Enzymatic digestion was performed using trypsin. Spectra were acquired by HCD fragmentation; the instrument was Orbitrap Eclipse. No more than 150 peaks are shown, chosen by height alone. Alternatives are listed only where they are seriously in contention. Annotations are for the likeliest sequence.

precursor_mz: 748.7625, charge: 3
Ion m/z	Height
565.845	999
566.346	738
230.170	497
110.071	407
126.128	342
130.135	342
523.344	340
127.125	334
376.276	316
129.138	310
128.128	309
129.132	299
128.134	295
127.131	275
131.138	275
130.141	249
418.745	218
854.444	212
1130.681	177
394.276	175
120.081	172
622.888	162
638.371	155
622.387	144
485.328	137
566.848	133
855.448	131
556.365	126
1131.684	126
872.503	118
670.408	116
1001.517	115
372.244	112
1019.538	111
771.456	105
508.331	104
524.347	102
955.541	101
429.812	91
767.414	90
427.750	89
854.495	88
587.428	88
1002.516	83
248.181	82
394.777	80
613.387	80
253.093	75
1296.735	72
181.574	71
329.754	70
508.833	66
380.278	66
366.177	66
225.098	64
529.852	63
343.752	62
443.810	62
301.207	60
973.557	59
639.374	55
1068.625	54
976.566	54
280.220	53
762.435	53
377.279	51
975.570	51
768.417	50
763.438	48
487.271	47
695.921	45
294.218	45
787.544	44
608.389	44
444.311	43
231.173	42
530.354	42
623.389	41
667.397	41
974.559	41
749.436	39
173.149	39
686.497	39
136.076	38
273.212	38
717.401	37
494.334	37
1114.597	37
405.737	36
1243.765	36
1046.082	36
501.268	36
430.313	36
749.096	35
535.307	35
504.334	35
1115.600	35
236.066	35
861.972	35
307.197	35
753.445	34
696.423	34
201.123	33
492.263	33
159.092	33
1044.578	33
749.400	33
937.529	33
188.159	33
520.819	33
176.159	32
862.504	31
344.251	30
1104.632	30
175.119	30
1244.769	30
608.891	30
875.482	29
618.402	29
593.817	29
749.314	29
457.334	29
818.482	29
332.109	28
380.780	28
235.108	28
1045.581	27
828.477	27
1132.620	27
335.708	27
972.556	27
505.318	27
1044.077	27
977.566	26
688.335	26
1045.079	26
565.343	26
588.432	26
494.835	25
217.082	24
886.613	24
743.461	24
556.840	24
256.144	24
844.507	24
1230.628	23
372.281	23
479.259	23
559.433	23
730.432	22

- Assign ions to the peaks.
  y_1 +K(+229.16) = 376.276; y_2 +F = 523.344; y_3 +D = 638.371; y_4 +E = 767.414; y_5 +S = 854.444; y_6 +F = 1001.517; y_7 +L = 1114.597; b_1 +(+229.16)-K(+229.16) = 587.428; b_1(2+) = 294.218; b_2 +V = 686.497; b_2(2+) = 343.752; b_3 +T = 787.544; b_3(2+) = 394.276; b_4 +V = 886.613; b_4(2+) = 443.810; b_5(2+) +E = 508.331; b_6 +D = 1130.681; b_6(2+) = 565.845; b_7 +L = 1243.765; b_7(2+) = 622.387; b_8(2+) +F = 695.921; y_4-H2O = 749.400; b_6-H2O(2+) = 556.840; b_7-H2O(2+) = 613.387; b_9-H2O(2+) = 730.432; a_1 = 559.433; int. VT = 201.123; int. SE = 217.082; int. FS = 235.108; int. SED = 332.109; imm. F = 120.081; whole tag = 230.170; reporter ion = 126.128; reporter ion = 127.125; reporter ion = 127.131; reporter ion = 128.128; reporter ion = 128.134; reporter ion = 129.132; reporter ion = 129.138; reporter ion = 130.135; reporter ion = 130.141; reporter ion = 131.138; whole tag+i = 231.173; b_2(2+)+i = 344.251; y_1+i = 377.279; b_3(2+)+i = 394.777; b_4(2+)+i = 444.311; b_5(2+)+i = 508.833; y_2+i = 524.347; b_6(2+)+i = 566.346; b_6(2+)+2i = 566.848; b_1+i = 588.432; b_7(2+)+i = 622.888; b_7(2+)+2i = 623.389; y_3+i = 639.374; b_8(2+)+i = 696.423; y_4+i = 768.417; y_5+i = 855.448; y_6+i = 1002.516; y_7+i = 1115.600; b_6+i = 1131.684; b_7+i = 1244.769

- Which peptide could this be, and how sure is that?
  (+229.16)-K(+229.16)VTVEDLFSEDFK(+229.16) (near certain)

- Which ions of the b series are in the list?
  b1, b2, b3, b4, b5, b6, b7 and b8.

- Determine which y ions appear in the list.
  y1, y2, y3, y4, y5, y6 and y7.

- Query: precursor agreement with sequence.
  By calculation the m/z is 748.7625, which means an error of -0.1 ppm.